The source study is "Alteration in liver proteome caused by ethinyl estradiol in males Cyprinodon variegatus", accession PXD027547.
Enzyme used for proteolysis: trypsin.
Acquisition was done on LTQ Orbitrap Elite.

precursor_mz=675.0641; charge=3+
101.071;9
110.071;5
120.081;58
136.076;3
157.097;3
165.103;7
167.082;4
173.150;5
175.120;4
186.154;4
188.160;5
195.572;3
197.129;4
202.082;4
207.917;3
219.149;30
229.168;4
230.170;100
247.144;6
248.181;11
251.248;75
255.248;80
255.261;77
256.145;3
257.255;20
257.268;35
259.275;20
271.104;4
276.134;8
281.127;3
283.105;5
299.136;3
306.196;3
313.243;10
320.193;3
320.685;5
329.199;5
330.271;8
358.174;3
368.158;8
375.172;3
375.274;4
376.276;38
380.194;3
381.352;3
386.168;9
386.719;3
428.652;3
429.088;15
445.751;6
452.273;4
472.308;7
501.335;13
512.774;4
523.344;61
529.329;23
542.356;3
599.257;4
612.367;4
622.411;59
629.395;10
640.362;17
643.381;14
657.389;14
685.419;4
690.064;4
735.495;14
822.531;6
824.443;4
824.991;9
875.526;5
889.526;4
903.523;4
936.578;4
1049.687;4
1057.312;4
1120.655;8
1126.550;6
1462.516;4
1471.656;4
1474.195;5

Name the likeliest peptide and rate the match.
- VFQGNK[+229.1629]PSNSIVFK[+229.1629] [99%]

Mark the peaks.
101.071 Q immonium, 120.081 F immonium, 219.149 a2+, 230.170 intact tag, 247.144 b2+, 281.127 int PSN-H2O, 299.136 int PSN, 358.174 b3-NH3+, 376.276 y1+, 386.168 int PSNS, 523.344 y2+, 529.329 int GNK[+229.1629], 622.411 y3+, 657.389 int QGNK[+229.1629], 735.495 y4+, 822.531 y5+, 824.991 y11++, 875.526 a6+, 903.523 b6+, 936.578 y6+, 1120.655 y8+

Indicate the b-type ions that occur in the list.
b2 and b6.

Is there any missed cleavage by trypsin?
No missed cleavages.

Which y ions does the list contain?
y1, y2, y3, y4, y5, y6, y8 and y11.

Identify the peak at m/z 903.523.
For m/z 903.523, the assignment is b6+: the first 6 residues (VFQGNK), charge 1+.